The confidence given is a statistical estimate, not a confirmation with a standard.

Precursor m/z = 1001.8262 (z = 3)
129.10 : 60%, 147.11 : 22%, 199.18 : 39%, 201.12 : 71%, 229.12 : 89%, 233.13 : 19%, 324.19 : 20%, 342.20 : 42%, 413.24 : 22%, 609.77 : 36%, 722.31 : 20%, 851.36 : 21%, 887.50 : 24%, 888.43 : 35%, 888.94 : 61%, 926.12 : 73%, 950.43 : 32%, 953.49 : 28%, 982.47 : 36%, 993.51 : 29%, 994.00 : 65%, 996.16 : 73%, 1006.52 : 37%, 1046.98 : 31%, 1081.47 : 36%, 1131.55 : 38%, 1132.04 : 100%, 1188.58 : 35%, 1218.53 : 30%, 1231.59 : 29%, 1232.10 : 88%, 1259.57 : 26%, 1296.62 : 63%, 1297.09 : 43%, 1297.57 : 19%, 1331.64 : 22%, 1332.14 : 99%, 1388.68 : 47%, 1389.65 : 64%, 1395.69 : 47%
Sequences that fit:
1) EVIAESLGIEKEDLMKHMVESMNNEK: 90%
Error: +5.6 ppm
Share of listed intensity explained: 33%
Bond coverage: 10 of 25
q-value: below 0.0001
Order not fixed by the main ion series: E1-V2, S6-K16, S21-E25
Annotation: 129.10 y1-H2O, 147.11 y1, 201.12 a2, 229.12 b2, 324.19 b3-H2O, 342.20 b3, 413.24 b4, 609.77 y10++, 722.31 y6, 851.36 y7, 950.43 y8, 953.49 b17-NH3++, 1081.47 y9, 1218.53 y10, 1231.59 y21++, 1331.64 y23++

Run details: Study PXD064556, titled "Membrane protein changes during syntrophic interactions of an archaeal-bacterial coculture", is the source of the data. Organisms in this study: Nitratidesulfovibrio vulgaris str. Hildenborough and Methanococcus maripaludis S2. Experimental condition: treatment: monoculture; material: whole cells; medium: CCMA medium, anaerobic, 37 °C; time: stationary phase. Digestion: trypsin. Run on Orbitrap Exploris 480, fragmented with HCD.